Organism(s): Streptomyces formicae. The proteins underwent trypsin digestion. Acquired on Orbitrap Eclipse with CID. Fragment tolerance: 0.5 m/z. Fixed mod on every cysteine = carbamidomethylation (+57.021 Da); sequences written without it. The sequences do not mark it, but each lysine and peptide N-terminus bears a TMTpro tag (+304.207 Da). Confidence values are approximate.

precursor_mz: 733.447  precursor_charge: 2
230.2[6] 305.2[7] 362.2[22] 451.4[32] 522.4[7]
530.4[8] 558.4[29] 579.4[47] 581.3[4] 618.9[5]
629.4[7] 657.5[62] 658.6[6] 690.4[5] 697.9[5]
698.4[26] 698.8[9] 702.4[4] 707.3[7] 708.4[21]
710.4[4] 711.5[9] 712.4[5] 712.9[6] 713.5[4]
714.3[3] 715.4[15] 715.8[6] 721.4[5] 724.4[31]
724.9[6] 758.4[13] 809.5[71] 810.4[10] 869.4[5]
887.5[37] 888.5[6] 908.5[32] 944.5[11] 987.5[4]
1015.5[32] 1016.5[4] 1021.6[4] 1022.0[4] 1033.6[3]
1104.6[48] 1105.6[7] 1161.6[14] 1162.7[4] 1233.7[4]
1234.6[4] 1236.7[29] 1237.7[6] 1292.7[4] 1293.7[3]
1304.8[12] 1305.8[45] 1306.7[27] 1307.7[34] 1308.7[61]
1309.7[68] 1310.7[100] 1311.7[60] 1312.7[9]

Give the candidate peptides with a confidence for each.
GPVVTEGAK
Posterior probability: 0.99
Next best: none

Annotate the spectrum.
809.5 = y5, 657.5 = b4, 1104.6 = y8, 579.4 = y3, 887.5 = b6, 908.5 = y6, 1015.5 = b8, 451.4 = y1, 724.4 = precursor-H2O++, 558.4 = b3, 362.2 = b1, 708.4 = y4, 758.4 = b5, 944.5 = b7, 810.4 = y5 isotope, 530.4 = a3, 1105.6 = y8 isotope, 522.4 = y2, 629.4 = a4, 888.5 = b6 isotope, 658.6 = b4 isotope, 869.4 = b6-H2O, 690.4 = y4-H2O, 987.5 = a8, 1016.5 = b8 isotope

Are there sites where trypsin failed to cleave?
No missed cleavages.